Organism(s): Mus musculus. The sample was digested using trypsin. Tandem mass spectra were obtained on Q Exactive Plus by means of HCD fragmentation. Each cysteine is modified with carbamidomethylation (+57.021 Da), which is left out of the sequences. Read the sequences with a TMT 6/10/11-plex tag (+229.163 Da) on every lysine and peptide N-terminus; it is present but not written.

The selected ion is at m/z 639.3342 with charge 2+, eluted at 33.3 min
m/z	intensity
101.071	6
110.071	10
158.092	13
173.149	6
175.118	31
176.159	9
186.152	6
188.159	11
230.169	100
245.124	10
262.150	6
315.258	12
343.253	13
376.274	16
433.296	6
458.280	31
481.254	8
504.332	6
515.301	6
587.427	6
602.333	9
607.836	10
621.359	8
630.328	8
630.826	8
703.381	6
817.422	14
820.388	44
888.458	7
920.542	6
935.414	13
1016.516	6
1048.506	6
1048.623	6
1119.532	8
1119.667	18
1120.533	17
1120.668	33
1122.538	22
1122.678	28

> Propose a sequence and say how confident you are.
1. LDGSTNAQSR (prob. 99%)

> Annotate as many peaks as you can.
101.07 → imm. Q
158.09 → y1-NH3
175.12 → y1
230.17 → tag ion
245.12 → y2-NH3
262.15 → y2
315.26 → a1
343.25 → b1
458.28 → b2
515.30 → b3
602.33 → b4
630.33 → precursor-H2O(2+)
630.83 → precursor-NH3(2+)
703.38 → b5
817.42 → b6
820.39 → y8
888.46 → b7
935.41 → y9
1016.52 → b8

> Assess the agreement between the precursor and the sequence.
Against the calculated m/z of 639.3360, the error is -2.8 ppm.

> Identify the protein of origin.
Transcriptional regulator ATRX (Atrx, Q61687), residues 2069 to 2078.

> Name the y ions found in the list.
y1, y2, y8 and y9.

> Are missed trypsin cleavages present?
None were missed.